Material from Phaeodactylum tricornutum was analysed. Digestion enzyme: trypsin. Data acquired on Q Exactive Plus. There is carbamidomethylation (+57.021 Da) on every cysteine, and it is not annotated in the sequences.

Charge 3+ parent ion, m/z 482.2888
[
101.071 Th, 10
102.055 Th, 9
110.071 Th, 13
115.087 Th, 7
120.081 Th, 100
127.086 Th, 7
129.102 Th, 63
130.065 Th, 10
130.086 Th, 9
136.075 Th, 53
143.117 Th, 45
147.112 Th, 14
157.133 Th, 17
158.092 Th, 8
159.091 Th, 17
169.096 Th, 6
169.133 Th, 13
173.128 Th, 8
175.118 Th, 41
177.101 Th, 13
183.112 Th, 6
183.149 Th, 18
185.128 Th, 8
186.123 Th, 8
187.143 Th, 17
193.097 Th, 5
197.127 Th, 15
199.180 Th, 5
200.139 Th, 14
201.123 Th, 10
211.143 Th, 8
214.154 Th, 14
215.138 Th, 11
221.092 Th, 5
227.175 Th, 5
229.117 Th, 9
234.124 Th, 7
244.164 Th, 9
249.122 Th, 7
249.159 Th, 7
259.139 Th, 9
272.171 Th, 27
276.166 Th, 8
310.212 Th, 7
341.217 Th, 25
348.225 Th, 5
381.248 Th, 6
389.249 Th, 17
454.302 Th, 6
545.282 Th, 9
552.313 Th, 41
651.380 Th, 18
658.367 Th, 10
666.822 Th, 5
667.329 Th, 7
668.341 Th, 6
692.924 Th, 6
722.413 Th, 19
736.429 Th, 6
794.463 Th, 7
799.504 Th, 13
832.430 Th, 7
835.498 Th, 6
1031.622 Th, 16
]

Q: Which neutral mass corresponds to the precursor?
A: (m/z − 1.00728) × 3 = 1443.845 Da.

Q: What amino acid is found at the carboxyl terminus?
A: R = arginine.

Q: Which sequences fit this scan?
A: IDGKPVLAVYLTR (99%)

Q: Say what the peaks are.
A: {"imm. Y": 136.075, "y(1)-NH3": 158.092, "y(1)": 175.118, "y(3)-H2O^2+": 186.123, "a(2)": 201.123, "b(2)": 229.117, "y(2)-NH3": 259.139, "y(2)": 276.166, "PVL internal": 310.212, "PVLA internal": 381.248, "y(3)": 389.249, "y(4)": 552.313, "y(5)": 651.380, "y(6)": 722.413, "y(7)": 835.498, "y(9)": 1031.622}

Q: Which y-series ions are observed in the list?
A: y1, y2, y3, y4, y5, y6, y7 and y9.

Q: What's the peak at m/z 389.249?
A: Ion: y(3). m/z: 389.249. Corresponds to the last 3 residues (LTR), charge 1+.